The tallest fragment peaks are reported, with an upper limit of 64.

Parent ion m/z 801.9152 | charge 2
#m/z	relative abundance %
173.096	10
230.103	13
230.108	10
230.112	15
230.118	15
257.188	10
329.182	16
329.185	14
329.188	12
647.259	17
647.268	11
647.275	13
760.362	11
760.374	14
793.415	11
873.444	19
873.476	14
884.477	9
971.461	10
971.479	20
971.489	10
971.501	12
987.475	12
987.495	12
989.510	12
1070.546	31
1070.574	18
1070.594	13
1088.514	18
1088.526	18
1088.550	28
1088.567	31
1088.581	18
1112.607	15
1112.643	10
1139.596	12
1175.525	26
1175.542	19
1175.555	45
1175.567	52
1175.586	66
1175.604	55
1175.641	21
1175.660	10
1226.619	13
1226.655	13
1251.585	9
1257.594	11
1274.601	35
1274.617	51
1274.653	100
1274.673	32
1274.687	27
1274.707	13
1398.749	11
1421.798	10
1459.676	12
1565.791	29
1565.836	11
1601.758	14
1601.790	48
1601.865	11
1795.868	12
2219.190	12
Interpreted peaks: 230.112: b3, 329.182: b4, 760.374: y6, 793.415: prec-NH3^2+, 873.444: y7, 987.495: y8, 1070.546: y9-H2O, 1088.550: y9, 1112.643: b11, 1175.586: y10, 1274.653: y11, 1398.749: b14
Proposed peptide: TAGVVSTNLIRNGDW 99%
Mods: none
Calculated mass: 1601.8162 Da
Precursor mass error: -0.2 ppm
Matched intensity: 26%
Cleavages seen: 9 of 14
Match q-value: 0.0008
Protein: HLA class II histocompatibility antigen, DP beta 1 chain (HLA-DPB1, P04440)
Taxon: Homo sapiens
Precursor neutral mass: 1601.816 Da
Order not fixed by the main ion series: T1-G3, I10-R11, N12-D14

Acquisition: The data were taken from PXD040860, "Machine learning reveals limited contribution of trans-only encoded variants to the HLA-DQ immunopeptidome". The sample originates from Homo sapiens. Experimental condition: run type: fraction series; strain: IHW09052; material: HLA-homozygous B lymphoblastoid cells; medium: RPMI with 15% fetal bovine serum and sodium pyruvate; extract: HLA-DQ-bound peptides (SPVL3 antibody affinity eluate); fraction: RP-HPLC fraction 22. The analysis was done without digesting the sample with a protease. The instrument used was TripleTOF 5600.